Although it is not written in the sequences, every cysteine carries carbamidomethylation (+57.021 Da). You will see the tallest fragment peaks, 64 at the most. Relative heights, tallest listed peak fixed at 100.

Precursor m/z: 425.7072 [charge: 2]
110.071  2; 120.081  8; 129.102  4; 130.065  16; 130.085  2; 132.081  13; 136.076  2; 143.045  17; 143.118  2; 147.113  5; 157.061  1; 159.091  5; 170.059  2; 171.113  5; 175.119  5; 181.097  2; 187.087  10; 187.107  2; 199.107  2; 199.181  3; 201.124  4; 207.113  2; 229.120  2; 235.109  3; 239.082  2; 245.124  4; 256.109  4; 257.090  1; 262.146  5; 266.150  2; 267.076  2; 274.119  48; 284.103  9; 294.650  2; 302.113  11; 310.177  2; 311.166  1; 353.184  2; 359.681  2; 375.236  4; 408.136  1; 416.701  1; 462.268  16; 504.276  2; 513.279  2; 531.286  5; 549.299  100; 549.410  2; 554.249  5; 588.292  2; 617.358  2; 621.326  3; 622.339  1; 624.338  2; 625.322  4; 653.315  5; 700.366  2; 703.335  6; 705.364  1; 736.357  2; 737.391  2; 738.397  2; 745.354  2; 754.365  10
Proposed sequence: DWSSLSR (0.98)
Modified residues: none
Calculated mass: 849.3981 Da
Precursor mass error: +2.1 ppm
Intensity explained: 54%
Cleavages seen: 4 of 6
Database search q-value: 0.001
Precursor neutral mass: 849.400 Da
Residues the ladder does not order: D1-W2, L5-S6
Annotation: 549.299 -> y5, 274.119 -> a2, 462.268 -> y4, 302.113 -> b2, 284.103 -> b2-H2O, 175.119 -> y1, 159.091 -> immonium W, 531.286 -> y5-H2O, 375.236 -> y3, 245.124 -> y2-NH3, 201.124 -> internal-SL, 266.150 -> y5-H2O++, 359.681 -> y6-NH3++, 416.701 -> p-H2O++

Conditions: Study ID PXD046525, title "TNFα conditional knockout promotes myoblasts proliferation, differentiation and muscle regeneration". Biological source: Mus musculus. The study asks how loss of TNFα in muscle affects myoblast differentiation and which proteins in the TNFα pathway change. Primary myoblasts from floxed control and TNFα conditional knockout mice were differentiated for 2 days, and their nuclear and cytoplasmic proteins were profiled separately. Sample details: material: primary myoblasts; genotype: floxed control (Tnf flox); time: 2 days differentiation; extract: cytoplasmic protein fraction. The protein sample was treated with trypsin for digestion. The spectra come from Orbitrap Exploris 480, and fragmentation was by HCD.